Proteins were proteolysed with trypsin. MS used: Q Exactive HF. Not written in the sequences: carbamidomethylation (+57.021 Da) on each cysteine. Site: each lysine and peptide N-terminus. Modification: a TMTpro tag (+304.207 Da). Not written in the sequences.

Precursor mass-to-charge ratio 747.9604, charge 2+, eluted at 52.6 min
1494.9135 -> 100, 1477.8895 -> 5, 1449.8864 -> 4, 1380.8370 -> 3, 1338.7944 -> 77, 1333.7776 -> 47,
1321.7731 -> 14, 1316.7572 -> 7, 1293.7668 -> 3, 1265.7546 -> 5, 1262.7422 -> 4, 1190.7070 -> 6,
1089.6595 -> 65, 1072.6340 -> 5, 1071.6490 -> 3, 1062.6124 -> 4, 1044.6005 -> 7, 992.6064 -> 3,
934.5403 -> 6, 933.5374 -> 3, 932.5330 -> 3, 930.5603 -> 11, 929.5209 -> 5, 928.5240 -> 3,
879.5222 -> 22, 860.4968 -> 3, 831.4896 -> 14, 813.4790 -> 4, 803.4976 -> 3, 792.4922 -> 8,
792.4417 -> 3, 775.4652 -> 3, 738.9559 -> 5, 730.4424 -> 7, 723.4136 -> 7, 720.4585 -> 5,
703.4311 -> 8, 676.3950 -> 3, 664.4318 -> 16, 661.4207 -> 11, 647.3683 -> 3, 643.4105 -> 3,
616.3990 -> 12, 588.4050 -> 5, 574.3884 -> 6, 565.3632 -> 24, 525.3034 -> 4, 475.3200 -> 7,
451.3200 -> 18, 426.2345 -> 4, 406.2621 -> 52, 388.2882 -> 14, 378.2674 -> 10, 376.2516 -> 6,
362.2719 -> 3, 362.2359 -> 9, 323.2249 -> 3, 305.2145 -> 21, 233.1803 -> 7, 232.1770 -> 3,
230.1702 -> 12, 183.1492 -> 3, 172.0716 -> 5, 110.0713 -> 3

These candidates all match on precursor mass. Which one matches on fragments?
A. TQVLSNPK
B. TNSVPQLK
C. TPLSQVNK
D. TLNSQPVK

C, which is TPLSQVNK.

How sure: very high
Interpreted peaks: [(305.2145, "intact tag"), (378.2674, "a1"), (406.2621, "b1"), (426.2345, "int PLSQ"), (451.3200, "y1"), (475.3200, "a2"), (525.3034, "int PLSQV"), (565.3632, "y2"), (588.4050, "a3"), (616.3990, "b3"), (664.4318, "y3"), (703.4311, "b4"), (738.9559, "precursor-H2O 2+"), (775.4652, "y4-NH3"), (792.4922, "y4"), (803.4976, "a5"), (813.4790, "b5-H2O"), (831.4896, "b5"), (879.5222, "y5"), (930.5603, "b6"), (992.6064, "y6"), (1044.6005, "b7"), (1071.6490, "y7-H2O"), (1072.6340, "y7-NH3"), (1089.6595, "y7"), (1494.9135, "precursor")]